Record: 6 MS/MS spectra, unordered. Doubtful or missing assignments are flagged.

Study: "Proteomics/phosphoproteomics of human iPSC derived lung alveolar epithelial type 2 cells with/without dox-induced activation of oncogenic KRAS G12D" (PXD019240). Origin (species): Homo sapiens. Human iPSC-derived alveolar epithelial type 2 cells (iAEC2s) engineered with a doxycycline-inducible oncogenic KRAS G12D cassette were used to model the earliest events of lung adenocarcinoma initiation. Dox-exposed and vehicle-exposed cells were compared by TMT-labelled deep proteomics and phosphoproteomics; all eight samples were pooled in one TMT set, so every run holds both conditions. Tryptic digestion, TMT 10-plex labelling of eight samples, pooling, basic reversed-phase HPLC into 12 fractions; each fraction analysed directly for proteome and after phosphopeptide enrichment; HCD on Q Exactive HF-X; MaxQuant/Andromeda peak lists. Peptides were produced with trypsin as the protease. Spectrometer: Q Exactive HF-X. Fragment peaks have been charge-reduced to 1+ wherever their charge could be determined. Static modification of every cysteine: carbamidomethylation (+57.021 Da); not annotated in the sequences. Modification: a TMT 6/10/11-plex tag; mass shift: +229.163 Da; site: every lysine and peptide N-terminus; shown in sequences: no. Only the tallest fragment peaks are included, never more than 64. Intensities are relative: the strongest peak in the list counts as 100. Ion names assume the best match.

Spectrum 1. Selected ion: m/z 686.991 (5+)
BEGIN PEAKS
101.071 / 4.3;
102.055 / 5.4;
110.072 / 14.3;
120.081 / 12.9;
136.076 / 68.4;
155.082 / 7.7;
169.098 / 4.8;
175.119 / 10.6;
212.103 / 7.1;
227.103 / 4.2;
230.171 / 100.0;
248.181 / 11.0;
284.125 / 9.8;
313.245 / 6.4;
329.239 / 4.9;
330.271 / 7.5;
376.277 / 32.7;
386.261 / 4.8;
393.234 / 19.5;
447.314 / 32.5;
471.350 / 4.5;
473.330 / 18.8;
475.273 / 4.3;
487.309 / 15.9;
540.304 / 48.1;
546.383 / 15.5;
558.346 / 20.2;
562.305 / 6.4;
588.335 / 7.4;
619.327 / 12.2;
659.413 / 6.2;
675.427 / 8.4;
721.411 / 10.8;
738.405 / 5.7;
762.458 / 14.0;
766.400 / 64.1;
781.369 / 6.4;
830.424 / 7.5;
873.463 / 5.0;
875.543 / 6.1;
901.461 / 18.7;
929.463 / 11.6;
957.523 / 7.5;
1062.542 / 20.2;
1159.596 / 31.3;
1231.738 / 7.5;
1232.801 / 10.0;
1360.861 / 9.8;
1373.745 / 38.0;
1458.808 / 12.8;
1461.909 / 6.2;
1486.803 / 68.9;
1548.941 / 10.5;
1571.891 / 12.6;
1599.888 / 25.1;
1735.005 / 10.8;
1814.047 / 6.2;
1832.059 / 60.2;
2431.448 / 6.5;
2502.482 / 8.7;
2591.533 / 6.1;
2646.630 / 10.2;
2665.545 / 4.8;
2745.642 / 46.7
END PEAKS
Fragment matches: Imm-Q at 101.071; Imm-E at 102.055; Imm-F at 120.081; Imm-Y at 136.076; PG internal at 155.082; PE internal at 227.103; cleaved tag at 230.171; PGE internal at 284.125; y1 at 376.277; b1 at 393.234; y2 at 447.314; KI internal at 471.350; EK internal at 487.309; b2 at 540.304; y3 at 546.383; AEK internal at 558.346; y4 at 675.427; YAEK internal at 721.411; a4 at 738.405; y5 at 762.458; b4 at 766.400; y6 at 875.543; b5 at 929.463; y7 at 1232.801; y8 at 1360.861; a8 at 1458.808; y9 at 1461.909; b8 at 1486.803; y10 at 1548.941; a9 at 1571.891; b9 at 1599.888; y12 at 1735.005; y13-H2O at 1814.047; y13 at 1832.059; y16 at 2431.448; y17 at 2502.482; y18 at 2665.545
Top candidate: YFPEYAEKIPGESTQKLSEVAK (99%)

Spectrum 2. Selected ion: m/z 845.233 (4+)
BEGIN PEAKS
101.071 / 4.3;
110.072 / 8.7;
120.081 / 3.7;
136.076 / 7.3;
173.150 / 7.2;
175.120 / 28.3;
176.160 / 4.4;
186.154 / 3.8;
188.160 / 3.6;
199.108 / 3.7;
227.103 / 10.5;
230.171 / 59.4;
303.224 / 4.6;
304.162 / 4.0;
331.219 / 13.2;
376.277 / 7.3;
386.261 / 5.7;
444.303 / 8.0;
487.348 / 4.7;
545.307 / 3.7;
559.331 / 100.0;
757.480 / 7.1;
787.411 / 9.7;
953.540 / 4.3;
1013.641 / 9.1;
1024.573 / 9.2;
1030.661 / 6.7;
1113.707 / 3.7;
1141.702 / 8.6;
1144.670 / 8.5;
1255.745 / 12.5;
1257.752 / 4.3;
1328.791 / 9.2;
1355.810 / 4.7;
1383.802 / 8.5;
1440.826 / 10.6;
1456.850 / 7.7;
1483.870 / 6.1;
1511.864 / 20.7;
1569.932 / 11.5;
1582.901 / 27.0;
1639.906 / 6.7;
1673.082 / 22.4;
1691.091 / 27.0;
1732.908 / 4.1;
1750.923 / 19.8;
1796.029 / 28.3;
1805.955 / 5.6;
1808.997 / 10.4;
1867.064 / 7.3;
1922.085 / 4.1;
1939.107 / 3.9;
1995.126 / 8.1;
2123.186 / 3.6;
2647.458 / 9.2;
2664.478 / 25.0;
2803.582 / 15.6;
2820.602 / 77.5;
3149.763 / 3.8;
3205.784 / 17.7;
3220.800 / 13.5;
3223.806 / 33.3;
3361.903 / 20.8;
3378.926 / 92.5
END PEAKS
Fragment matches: Imm-Q at 101.071; y1 at 175.120; cleaved tag at 230.171; a1 at 303.224; y2 at 304.162; b1 at 331.219; b2 at 444.303; y4 at 545.307; b3 at 559.331; y6 at 787.411; b5 at 1013.641; a6 at 1113.707; b6 at 1141.702; y7 at 1144.670; b7 at 1255.745; y8 at 1257.752; y9 at 1328.791; a8 at 1355.810; b8 at 1383.802; b9 at 1440.826; y10 at 1456.850; a10 at 1483.870; b10 at 1511.864; y11 at 1569.932; b11 at 1582.901; y13 at 1796.029; b13 at 1808.997; y14 at 1867.064; b14 at 1922.085; y16 at 1995.126; y17 at 2123.186
Top candidate: TLDPKQNQGAAPEIQALKNQLQER (99%)

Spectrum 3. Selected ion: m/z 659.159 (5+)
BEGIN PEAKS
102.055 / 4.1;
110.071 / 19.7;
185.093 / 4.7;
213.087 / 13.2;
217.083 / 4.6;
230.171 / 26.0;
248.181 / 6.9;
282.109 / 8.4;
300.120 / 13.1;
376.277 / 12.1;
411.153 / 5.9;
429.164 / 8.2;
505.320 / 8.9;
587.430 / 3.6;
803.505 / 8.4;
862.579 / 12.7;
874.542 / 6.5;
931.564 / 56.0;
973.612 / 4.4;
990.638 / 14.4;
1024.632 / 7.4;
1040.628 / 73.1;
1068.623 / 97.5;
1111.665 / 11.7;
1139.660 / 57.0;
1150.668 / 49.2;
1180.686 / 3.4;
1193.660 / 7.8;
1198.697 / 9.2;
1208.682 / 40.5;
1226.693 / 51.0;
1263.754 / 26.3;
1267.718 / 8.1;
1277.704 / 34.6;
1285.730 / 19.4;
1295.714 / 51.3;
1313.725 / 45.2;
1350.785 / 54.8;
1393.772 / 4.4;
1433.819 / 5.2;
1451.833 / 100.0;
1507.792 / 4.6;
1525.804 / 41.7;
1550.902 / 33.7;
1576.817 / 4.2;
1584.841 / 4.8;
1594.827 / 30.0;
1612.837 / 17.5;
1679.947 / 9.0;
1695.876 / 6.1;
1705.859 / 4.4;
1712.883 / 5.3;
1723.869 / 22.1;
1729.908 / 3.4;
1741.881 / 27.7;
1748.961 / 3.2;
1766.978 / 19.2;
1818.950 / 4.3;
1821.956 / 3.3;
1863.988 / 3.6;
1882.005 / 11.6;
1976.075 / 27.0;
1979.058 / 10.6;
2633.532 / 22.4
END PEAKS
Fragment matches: Imm-E at 102.055; Imm-H at 110.071; SP internal at 185.093; PD internal at 213.087; SE internal at 217.083; cleaved tag at 230.171; SPD-H2O internal at 282.109; SPD internal at 300.120; y1 at 376.277; PDSE internal at 429.164; y2 at 505.320; b1 at 587.430; b3 at 803.505; y3 at 862.579; b4 at 874.542; b5 at 931.564; y4-NH3 at 973.612; y4 at 990.638; a6 at 1040.628; b6 at 1068.623; a7 at 1111.665; b7 at 1139.660; y5 at 1150.668; a8 at 1198.697; b8-H2O at 1208.682; b8 at 1226.693; y6 at 1263.754; a9 at 1285.730; b9-H2O at 1295.714; b9 at 1313.725; y7 at 1350.785; y8-H2O at 1433.819; y8 at 1451.833; b11-H2O at 1507.792; b11 at 1525.804; y9 at 1550.902; a12 at 1584.841; b12-H2O at 1594.827; b12 at 1612.837; y10 at 1679.947; b13-H2O at 1723.869; b13 at 1741.881; y11-H2O at 1748.961; y11 at 1766.978; y12-H2O at 1863.988; y12 at 1882.005; y13 at 1979.058
Top candidate: KSEAGHASSPDSEVTSLCQKEK (99%)

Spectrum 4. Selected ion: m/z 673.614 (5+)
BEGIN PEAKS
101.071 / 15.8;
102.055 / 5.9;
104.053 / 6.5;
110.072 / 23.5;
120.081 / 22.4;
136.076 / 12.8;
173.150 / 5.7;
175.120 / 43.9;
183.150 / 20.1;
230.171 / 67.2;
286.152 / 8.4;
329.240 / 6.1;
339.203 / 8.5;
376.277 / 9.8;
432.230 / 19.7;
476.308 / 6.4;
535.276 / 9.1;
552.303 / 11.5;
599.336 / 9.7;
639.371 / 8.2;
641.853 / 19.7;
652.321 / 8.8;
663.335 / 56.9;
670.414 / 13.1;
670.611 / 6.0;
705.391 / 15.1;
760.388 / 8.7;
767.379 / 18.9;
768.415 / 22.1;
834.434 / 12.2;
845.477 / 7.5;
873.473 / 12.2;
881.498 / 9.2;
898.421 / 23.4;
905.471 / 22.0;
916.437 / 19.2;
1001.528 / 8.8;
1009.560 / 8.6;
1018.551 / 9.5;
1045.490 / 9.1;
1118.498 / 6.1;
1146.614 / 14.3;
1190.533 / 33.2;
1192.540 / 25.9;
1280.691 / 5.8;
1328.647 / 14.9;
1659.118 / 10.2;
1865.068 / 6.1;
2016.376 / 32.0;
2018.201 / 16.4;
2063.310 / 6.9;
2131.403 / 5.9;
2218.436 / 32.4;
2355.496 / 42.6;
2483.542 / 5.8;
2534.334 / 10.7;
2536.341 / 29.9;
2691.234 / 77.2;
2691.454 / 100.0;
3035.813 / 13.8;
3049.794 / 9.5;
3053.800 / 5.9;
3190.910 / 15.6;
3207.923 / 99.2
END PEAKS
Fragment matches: Imm-Q at 101.071; Imm-E at 102.055; Imm-H at 110.072; Imm-F at 120.081; Imm-Y at 136.076; cleaved tag at 230.171; b1 at 329.240; y1 at 376.277; b2 at 476.308; b3 at 639.371; b4 at 768.415; b5 at 881.498; b6 at 1009.560; b7 at 1146.614; y9 at 1659.118; y10 at 2016.376; y11 at 2131.403; y12 at 2218.436; y13 at 2355.496; y14 at 2483.542; y18 at 3035.813
Top candidate: VFYELQHSDKPVGTKKLTK (99%)

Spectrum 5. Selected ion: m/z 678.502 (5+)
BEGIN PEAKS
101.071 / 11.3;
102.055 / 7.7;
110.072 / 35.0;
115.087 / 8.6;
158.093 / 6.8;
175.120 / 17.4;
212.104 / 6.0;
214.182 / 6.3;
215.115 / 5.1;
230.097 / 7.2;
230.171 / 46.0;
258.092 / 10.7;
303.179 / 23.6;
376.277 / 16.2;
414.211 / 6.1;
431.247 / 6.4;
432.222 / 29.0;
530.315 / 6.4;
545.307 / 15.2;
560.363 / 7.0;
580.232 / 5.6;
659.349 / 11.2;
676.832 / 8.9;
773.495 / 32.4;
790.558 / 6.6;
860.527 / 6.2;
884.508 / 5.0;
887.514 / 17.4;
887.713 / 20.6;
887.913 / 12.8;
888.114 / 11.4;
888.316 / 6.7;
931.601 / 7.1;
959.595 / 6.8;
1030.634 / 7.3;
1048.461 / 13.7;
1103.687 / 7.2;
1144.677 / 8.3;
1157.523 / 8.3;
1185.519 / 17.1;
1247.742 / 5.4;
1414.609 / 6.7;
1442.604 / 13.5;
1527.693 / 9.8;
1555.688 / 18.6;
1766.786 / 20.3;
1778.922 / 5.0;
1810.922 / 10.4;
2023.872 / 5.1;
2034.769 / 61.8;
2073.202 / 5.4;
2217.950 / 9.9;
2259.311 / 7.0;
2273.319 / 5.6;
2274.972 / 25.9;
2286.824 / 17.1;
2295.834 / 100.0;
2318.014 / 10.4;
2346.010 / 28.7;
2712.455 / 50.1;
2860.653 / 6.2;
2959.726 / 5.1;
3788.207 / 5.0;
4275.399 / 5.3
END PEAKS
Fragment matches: no assignments
Top candidate: unassigned

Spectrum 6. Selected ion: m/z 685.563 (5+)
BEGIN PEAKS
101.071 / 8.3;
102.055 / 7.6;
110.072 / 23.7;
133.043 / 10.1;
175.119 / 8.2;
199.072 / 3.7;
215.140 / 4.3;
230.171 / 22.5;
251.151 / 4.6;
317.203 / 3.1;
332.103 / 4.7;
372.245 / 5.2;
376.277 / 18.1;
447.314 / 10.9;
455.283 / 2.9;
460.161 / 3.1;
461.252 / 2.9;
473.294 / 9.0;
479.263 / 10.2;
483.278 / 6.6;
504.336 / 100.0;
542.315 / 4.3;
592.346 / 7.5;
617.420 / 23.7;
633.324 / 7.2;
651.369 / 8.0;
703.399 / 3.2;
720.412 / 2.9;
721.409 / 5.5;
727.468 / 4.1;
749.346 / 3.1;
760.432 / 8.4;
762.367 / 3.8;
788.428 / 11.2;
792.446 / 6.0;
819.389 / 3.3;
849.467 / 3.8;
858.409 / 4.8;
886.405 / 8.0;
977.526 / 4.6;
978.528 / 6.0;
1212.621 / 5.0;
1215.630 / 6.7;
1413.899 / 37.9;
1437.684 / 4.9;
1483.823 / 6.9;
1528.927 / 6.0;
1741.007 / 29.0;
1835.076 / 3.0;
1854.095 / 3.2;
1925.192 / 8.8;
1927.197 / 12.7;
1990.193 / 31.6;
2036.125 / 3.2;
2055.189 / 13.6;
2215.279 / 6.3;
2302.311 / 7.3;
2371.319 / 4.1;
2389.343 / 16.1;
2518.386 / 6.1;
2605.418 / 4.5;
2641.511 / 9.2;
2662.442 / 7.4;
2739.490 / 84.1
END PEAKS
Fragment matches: Imm-E at 102.055; Imm-H at 110.072; Imm-C(cam) at 133.043; y1 at 175.119; cleaved tag at 230.171; b2 at 372.245; b3-H2O at 455.283; b3 at 473.294; b4 at 633.324; b5 at 762.367; b6 at 819.389; y12 at 1483.823; y17 at 2215.279; y18 at 2302.311; y19-H2O at 2371.319; y19 at 2389.343; y20 at 2518.386; y21 at 2605.418; y22 at 2662.442
Top candidate: AATCEGSESSGFGKLPKNVSSATHSAR (90%)